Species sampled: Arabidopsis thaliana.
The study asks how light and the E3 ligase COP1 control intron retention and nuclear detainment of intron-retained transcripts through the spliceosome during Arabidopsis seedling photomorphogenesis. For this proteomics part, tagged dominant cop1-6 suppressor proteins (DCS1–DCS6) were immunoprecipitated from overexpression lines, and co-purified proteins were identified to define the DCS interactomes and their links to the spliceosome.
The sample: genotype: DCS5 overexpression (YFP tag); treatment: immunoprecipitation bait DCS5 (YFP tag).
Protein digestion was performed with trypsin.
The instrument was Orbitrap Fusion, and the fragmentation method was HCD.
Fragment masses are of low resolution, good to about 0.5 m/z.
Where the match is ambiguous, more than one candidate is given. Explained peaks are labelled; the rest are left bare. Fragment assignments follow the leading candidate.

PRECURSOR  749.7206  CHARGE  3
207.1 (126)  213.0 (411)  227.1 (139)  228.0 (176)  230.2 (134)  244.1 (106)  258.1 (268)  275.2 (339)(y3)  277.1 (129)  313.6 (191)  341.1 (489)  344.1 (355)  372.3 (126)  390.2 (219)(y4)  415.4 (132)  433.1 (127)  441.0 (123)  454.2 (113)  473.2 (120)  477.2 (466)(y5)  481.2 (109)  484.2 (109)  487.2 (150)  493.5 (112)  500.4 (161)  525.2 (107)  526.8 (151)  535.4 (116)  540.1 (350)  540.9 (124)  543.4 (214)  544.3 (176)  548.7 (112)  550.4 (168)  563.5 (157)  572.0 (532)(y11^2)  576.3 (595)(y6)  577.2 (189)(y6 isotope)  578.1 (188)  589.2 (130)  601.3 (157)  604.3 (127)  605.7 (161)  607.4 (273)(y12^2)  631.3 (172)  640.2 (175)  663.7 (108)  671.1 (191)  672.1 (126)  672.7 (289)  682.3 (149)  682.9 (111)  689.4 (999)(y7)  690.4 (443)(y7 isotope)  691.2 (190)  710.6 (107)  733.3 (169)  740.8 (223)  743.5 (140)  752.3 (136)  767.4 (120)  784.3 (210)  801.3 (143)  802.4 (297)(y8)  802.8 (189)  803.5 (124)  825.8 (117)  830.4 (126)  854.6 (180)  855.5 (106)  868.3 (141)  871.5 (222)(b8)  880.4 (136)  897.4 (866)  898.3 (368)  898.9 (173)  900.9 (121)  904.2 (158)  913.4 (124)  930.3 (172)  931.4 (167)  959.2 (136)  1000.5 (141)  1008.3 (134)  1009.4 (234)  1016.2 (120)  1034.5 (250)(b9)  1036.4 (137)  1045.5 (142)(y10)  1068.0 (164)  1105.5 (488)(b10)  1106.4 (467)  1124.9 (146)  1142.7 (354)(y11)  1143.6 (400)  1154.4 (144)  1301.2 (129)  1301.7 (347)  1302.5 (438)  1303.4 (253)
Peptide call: LKEENGLSYAPDQILVSN[Deamidated]GAK
Estimated probability: 95%
Could also be: n/a
Formula: C98H159N25O35 | Theoretical neutral mass: 2246.1430 Da | Error: -1.4 ppm | Bond coverage: 10 of 20